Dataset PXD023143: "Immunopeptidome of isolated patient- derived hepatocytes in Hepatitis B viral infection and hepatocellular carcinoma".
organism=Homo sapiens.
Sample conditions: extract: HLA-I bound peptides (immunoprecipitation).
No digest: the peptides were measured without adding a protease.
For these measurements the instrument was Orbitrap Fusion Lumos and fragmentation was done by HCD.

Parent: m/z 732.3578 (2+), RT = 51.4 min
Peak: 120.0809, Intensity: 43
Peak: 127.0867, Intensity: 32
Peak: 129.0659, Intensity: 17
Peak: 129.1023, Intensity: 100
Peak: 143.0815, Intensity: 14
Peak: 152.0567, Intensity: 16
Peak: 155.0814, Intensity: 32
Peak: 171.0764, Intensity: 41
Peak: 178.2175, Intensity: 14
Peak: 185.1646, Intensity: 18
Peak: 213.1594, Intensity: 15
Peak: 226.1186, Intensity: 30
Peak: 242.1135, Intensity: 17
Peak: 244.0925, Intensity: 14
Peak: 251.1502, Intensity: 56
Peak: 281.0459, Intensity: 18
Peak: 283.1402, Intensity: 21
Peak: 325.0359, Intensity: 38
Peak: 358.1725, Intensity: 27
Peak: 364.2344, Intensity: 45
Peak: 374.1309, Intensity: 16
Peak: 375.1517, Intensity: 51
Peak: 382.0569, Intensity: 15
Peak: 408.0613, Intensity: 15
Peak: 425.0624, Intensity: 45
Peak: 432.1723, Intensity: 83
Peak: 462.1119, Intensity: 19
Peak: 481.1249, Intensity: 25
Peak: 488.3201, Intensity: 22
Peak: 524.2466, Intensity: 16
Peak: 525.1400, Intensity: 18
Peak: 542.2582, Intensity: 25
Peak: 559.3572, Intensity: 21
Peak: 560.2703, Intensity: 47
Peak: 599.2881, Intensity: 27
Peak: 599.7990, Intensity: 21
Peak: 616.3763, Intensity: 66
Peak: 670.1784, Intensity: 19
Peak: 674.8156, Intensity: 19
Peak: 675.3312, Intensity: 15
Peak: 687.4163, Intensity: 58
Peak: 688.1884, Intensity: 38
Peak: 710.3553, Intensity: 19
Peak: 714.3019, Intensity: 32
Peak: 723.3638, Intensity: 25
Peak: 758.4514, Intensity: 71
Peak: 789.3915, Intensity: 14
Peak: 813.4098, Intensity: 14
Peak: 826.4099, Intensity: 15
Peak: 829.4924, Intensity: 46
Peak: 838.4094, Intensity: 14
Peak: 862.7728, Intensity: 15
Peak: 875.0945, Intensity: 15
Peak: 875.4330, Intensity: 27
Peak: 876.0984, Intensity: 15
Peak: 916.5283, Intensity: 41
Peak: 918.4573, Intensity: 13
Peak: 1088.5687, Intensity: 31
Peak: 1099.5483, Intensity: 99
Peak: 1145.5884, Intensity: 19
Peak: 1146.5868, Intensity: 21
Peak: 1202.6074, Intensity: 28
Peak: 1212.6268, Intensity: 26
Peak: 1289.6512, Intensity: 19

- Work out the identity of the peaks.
  244.0925 -> b_3-18, 488.3201 -> y_4, 559.3572 -> y_5, 616.3763 -> y_6, 687.4163 -> y_7, 723.3638 -> prec-18^2, 758.4514 -> y_8, 829.4924 -> y_9, 916.5283 -> y_10, 1088.5687 -> y_12, 1145.5884 -> y_13, 1146.5868 -> y_13 iso1, 1202.6074 -> y_14, 1289.6512 -> y_15

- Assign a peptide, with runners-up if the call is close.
  SSSGGGDSAAAGASRLL
ID confidence: 99%

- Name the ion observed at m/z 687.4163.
  The ion observed at m/z 687.4163 is y_7. It represents the last 7 residues (AGASRLL), charge 1+.